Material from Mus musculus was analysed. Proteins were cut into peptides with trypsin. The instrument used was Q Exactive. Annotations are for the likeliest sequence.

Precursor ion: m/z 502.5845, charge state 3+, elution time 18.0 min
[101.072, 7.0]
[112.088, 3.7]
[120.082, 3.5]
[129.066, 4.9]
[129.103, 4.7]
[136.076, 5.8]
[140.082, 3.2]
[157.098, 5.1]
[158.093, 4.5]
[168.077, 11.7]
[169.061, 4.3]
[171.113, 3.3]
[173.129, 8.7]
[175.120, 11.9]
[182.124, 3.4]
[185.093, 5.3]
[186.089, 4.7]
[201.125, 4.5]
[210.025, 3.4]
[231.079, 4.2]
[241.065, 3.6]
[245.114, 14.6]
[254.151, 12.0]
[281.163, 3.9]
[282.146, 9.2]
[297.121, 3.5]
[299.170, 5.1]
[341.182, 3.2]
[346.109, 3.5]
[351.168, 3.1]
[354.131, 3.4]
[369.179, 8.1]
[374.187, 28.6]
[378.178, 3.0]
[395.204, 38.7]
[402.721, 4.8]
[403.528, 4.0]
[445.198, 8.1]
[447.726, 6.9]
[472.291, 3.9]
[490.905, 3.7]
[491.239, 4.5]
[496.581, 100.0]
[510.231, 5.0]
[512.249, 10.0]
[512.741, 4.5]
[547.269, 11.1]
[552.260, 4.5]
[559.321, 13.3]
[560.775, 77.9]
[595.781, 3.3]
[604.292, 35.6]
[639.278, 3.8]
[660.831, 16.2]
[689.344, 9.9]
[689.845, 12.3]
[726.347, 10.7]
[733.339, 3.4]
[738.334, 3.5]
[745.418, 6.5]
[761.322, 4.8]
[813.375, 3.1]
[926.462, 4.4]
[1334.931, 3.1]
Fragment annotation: 175.120 = y1, 395.204 = y3, 510.231 = y4, 639.278 = y5, 738.334 = y6, 447.726 = y7 2+, 512.249 = y8 2+, 560.775 = y9 2+, 604.292 = y10 2+, 660.831 = y11 2+, 689.344 = y12 2+, 186.089 = b2, 299.170 = b3, 378.178 = y3-NH3, 552.260 = y9-NH3 2+, 595.781 = y10-NH3 2+, 168.077 = b2-H2O, 169.061 = b2-NH3, 281.163 = b3-H2O, 282.146 = b3-NH3, 369.179 = b4-NH3, 547.269 = b10-H2O 2+, 101.072 = a1, 158.093 = a2, 496.581 = p-H2O 3+, 157.098 = int SP-CO, 171.113 = int GL, 173.129 = int LS-CO, 185.093 = int SP, 201.125 = int LS, 726.347 = int PERVED, 112.088 = immonium R-NH3, 136.076 = immonium Y, 689.845 = y12 2+ isotope
Leading candidate: QGLSPERVEDYGR
ID confidence: almost certain
Alternative assignments: none found
Chemical formula: C63H100N20O23
Backbone bonds with an ion: 11 of 12
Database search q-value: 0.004
Protein match: Protamine-2 (Prm2, P07978)
Position in protein: 30-42
Species: Mus musculus
Observed mass: 1504.732 Da
Cleavage: one end was not made by the enzyme